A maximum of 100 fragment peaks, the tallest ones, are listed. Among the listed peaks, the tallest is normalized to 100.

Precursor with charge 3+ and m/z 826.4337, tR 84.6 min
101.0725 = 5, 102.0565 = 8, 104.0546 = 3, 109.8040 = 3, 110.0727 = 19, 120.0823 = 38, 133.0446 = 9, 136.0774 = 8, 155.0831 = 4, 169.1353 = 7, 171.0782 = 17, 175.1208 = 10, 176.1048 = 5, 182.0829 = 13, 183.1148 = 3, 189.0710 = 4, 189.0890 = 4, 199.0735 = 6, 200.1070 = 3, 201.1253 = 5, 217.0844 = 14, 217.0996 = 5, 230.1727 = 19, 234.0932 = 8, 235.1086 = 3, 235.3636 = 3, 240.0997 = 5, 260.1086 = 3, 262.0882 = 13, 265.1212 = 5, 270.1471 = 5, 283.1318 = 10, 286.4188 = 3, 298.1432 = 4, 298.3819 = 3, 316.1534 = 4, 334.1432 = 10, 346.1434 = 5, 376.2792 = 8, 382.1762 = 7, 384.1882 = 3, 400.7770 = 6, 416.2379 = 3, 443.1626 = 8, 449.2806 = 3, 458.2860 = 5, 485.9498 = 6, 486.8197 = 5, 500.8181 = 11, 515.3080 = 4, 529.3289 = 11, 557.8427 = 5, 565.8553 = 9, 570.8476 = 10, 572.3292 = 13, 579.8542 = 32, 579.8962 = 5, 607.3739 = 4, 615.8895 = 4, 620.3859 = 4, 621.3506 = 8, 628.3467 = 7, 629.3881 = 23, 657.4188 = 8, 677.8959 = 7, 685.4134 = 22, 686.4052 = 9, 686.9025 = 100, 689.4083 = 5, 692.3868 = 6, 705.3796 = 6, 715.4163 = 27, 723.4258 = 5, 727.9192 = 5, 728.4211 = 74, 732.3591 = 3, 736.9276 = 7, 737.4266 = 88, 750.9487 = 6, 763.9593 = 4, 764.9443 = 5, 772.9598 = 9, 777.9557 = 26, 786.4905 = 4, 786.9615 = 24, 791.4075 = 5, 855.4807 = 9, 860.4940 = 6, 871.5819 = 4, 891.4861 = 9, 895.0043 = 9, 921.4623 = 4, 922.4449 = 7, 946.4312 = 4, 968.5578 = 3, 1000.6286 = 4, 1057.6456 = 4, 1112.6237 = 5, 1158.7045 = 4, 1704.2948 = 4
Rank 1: (tmt)-K(tmt)VNAEGTVDTVFSEVC(cam)TY
Posterior probability: 99%
Mass error: +9.3 ppm
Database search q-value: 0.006
Precursor neutral mass: 2476.279 Da
Cleavage: one end was not made by the enzyme
Residues the ladder does not order: K1-N3, S13-V15
Fragment ions: 102.0565 = imm. E, 120.0823 = imm. F, 133.0446 = imm. C(cam), 136.0774 = imm. Y, 182.0829 = y1, 183.1148 = TV-H2O internal, 189.0890 = DT-CO internal, 199.0735 = DT-H2O internal, 201.1253 = TV internal, 217.0844 = DT internal, 217.0996 = FS-H2O internal, 230.1727 = tag ion, 234.0932 = C(cam)T-CO internal, 235.1086 = FS internal, 260.1086 = VC(cam) internal, 262.0882 = C(cam)T internal, 265.1212 = y2-H2O, 283.1318 = y2, 298.1432 = TVD-H2O internal, 316.1534 = TVD internal, 400.7770 = b3²⁺, 443.1626 = y3, 500.8181 = b5²⁺, 529.3289 = b6²⁺, 570.8476 = b7-H2O²⁺, 579.8542 = b7²⁺, 620.3859 = b8-H2O²⁺, 629.3881 = b8²⁺, 677.8959 = b9-H2O²⁺, 686.9025 = b9²⁺, 728.4211 = b10-H2O²⁺, 737.4266 = b10²⁺, 777.9557 = b11-H2O²⁺, 786.9615 = b11²⁺, 860.4940 = b12²⁺, 871.5819 = b4, 895.0043 = b13-H2O²⁺, 1000.6286 = b5, 1057.6456 = b6, 1158.7045 = b7

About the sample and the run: Sample details: organism: Mus musculus; material: skin; treatment: vehicle (propylene glycol, ethanol, water); time: 1 week; fraction: 4. Digestion of the proteins employed trypsin. Fragmentation: HCD; instrument: Q Exactive.